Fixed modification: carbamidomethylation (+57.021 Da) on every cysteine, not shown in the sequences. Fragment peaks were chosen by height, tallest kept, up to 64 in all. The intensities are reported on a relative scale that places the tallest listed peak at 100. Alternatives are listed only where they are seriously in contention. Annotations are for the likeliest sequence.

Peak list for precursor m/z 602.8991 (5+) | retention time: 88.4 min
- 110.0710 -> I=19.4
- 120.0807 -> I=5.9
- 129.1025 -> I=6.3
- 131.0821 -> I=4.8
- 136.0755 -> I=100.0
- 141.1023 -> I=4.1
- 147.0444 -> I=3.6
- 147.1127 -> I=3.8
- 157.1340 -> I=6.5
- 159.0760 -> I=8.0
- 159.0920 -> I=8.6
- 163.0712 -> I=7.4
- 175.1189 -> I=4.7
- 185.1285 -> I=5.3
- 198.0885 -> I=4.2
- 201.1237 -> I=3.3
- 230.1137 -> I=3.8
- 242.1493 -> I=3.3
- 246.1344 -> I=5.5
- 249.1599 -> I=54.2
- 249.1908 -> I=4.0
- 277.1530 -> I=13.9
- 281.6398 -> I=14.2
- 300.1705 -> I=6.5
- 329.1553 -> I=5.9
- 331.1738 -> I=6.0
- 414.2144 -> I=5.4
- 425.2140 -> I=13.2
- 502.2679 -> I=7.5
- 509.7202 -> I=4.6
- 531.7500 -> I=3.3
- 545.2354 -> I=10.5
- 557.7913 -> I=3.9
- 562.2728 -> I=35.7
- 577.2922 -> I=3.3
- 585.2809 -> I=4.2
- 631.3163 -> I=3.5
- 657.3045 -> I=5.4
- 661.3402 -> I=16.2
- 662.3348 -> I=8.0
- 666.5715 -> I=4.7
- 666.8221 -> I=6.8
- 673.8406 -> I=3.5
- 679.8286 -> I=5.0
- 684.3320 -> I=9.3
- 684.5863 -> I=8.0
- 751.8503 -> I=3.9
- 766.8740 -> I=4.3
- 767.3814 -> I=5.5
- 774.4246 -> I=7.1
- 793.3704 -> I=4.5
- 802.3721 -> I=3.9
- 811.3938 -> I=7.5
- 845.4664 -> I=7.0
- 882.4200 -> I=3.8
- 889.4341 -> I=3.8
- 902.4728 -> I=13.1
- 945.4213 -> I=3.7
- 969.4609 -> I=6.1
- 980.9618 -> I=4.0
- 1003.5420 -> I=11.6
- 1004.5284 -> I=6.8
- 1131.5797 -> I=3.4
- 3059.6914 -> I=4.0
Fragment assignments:
m/z 175.1189: y1 +R
m/z 425.2140: y3 +SY
m/z 562.2728: y4 +H
m/z 281.6398: y4²⁺
m/z 661.3402: y5 +V
m/z 331.1738: y5²⁺
m/z 774.4246: y6 +L
m/z 845.4664: y7 +A
m/z 902.4728: y8 +G
m/z 1003.5420: y9 +T
m/z 502.2679: y9²⁺
m/z 1131.5797: y10 +Q
m/z 673.8406: y12²⁺ +NT
m/z 766.8740: y13²⁺ +W
m/z 811.3938: y20³⁺
m/z 277.1530: b2 +YL
m/z 969.4609: b9
m/z 557.7913: y10-NH3²⁺
m/z 249.1599: a2
m/z 131.0821: int(AS-CO)
m/z 157.1340: int(LA-CO)
m/z 159.0760: int(AS)
m/z 185.1285: int(LA)
m/z 230.1137: int(TQ)
m/z 242.1493: int(GAL)
m/z 300.1705: int(IW)
m/z 414.2144: int(IWN)
m/z 110.0710: imm(H)
m/z 120.0807: imm(F)
m/z 136.0755: imm(Y)
m/z 159.0920: imm(W)
m/z 767.3814: y13²⁺+i
Candidates:
* YLASGSFDKCVHIWNTQTGALVHSYR (confidence 99%)
Modifications: only the fixed ones; Bond coverage: 14 of 25; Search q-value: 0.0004; Order not shown by the fragments: Y1-L2, A3-S6, F7-K9, C10-I13, N15-T16, S24-Y25

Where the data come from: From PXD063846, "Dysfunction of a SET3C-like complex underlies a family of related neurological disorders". The sample derives from Mus musculus. Recorded for this sample: strain: Flp-In T-REx 293; material: cells; genotype: TBLR1 knockout; treatment: bait: wild-type TBLR1-mCherry. Proteins were cut into peptides with trypsin. For these spectra the fragmentation method was HCD.